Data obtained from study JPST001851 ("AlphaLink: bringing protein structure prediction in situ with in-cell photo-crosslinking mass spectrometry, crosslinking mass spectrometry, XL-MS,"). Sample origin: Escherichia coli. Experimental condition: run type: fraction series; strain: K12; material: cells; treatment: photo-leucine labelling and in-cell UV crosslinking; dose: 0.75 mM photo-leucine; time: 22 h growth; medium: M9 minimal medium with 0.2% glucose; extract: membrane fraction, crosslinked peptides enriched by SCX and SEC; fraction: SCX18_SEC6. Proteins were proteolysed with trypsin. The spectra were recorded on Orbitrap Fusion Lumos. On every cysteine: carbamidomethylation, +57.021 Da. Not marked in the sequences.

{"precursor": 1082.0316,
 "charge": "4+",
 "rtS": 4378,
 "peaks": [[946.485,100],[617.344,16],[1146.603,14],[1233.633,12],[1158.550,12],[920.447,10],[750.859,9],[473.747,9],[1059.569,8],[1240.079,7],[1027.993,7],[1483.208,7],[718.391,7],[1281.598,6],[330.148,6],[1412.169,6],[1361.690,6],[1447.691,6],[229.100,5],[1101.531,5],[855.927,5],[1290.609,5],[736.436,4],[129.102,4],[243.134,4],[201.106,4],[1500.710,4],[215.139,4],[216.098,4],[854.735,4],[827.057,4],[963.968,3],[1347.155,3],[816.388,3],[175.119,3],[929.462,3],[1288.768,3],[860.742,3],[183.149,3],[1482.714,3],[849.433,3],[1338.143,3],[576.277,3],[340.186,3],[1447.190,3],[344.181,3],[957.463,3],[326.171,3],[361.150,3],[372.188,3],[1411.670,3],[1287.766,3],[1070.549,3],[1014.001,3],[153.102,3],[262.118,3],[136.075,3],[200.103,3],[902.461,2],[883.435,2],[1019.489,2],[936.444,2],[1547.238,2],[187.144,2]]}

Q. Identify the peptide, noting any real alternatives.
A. AKGDALEMLDREGNPIESQFNYTLEAAQSSLPMTPMTLR 0.98

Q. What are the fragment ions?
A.
imm Y 136.075
y1+ 175.119
internal TL-CO 187.144
internal AQ 200.103
internal PM-CO 201.106
internal TL 215.139
internal SQ 216.098
internal PM 229.100
internal LE 243.134
internal FN 262.118
internal TLE-H2O 326.171
internal PMT 330.148
internal PIE 340.186
internal TLE 344.181
b4+ 372.188
y8++ 473.747
y5+ 617.344
y6+ 718.391
b14++ 750.859
b8+ 816.388
b22+++ 827.057
y7+ 849.433
b16++ 855.927
b23+++ 860.742
b17++ 920.447
y8+ 946.485
b18++ 963.968
b19-NH3++ 1019.489
b19++ 1027.993
y9+ 1059.569
b20++ 1101.531
y10+ 1146.603
b21++ 1158.550
y11+ 1233.633
b22++ 1240.079
b23-H2O++ 1281.598
b23++ 1290.609
b24-H2O++ 1338.143
b24++ 1347.155
y12+ 1361.690
b25++ 1411.670
b25++ M+1 1412.169
b26++ 1447.190
b26++ M+1 1447.691
b27++ 1482.714
b27++ M+1 1483.208
b14+ 1500.710